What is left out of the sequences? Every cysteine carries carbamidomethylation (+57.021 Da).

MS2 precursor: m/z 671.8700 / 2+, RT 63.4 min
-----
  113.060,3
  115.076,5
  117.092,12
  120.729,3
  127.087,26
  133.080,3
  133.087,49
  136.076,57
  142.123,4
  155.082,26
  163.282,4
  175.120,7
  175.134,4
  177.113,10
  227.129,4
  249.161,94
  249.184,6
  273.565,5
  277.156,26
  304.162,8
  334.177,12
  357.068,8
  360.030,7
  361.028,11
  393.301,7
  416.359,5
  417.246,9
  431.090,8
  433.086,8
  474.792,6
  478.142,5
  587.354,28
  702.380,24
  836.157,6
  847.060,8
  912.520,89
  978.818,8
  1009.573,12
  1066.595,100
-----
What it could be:
#1 LYGPPLDAVLER (confidence 0.90)
Formula: C62H99N15O18
Calculated mass: 1341.7293 Da
Taxon: Homo sapiens
Residues whose order the peaks leave open: L1-Y2, P5-L6, A8-V9
What each peak is:
127.087 → int. GP-CO
136.076 → immonium Y
155.082 → int. GP
175.120 → y1
249.161 → a2
277.156 → b2
304.162 → y2
334.177 → b3
417.246 → y3
587.354 → y5
702.380 → y6
912.520 → y8
1009.573 → y9
1066.595 → y10

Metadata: The material is from Homo sapiens. MS2 fragmentation method: HCD.